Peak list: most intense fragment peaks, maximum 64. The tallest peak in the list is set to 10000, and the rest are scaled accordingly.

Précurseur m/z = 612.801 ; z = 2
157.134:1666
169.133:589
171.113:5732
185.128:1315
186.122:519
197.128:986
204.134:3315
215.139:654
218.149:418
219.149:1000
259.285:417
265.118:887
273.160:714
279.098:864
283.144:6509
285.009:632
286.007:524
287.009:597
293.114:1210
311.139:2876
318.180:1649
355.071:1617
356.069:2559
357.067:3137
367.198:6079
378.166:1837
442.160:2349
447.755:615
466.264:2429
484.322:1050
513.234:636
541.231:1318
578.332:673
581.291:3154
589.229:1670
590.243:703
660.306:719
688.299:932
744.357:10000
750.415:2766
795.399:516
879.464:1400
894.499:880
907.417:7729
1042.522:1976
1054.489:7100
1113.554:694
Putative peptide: AVFYYDVYGK
Confidence in the match: firm, 99%
Molecular formula: C61H81N11O16; Monoisotopic mass: 1223.5863 Da; Share of listed intensity explained: 67%; Bonds covered: 7 of 9; Protein match: Dihydroorotate dehydrogenase B (NAD(+)), electron transfer subunit homolog (aq_1305, O67329); Precursor neutral mass: 1223.587 Da; Order taken from the database: A1-V2, G9-K10
Peak identities:
mz,ion
744.357,y6
907.417,y7
1054.489,y8
283.144,internal FY-CO
367.198,y3
171.113,b2
204.134,y2
581.291,y5
311.139,internal FY
466.264,y4
442.160,internal YYD
378.166,internal YDV
589.229,internal FYYD
318.180,b3
541.231,internal YYDV
279.098,internal YD
186.122,y2-H2O

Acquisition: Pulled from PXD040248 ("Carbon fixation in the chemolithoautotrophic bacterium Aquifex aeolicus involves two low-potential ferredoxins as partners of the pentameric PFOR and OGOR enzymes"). The sample derives from Aquifex aeolicus. The proteins underwent trypsin digestion. The peptide ions were fragmented by HCD; the mass spectrometer was Q Exactive.